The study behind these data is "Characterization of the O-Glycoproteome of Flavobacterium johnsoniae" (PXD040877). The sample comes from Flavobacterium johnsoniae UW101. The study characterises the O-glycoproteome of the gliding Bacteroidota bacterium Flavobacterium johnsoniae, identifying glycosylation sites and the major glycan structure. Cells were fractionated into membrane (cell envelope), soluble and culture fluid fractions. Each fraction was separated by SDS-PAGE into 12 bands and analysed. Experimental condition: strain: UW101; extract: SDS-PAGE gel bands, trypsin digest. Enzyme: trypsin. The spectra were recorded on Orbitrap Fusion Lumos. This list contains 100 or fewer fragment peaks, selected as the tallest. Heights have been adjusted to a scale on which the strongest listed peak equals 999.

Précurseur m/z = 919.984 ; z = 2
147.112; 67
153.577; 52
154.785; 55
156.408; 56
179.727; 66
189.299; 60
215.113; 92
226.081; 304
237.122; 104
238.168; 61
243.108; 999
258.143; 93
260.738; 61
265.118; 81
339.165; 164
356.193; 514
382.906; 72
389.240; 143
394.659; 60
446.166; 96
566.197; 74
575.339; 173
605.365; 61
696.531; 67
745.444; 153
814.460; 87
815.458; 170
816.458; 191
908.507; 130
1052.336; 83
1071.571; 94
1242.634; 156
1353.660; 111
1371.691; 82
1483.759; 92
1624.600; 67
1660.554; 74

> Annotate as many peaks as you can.
147.11 = y1, 215.11 = a2, 226.08 = b2-NH3, 243.11 = b2, 258.14 = y2-H2O, 339.17 = b3-NH3, 356.19 = b3, 389.24 = y3, 575.34 = y5, 745.44 = y7, 908.51 = y8, 1071.57 = y9, 1242.63 = y11, 1353.66 = y12-NH3

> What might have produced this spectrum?
NQLLQGNYYGLSVLEK (prob. 0.99)

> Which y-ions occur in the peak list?
y1, y3, y5, y7, y8, y9 and y11.

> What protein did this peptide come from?
Periplasmic ligand-binding sensor protein (Fjoh_2430, A5FH70), residues 400 to 415.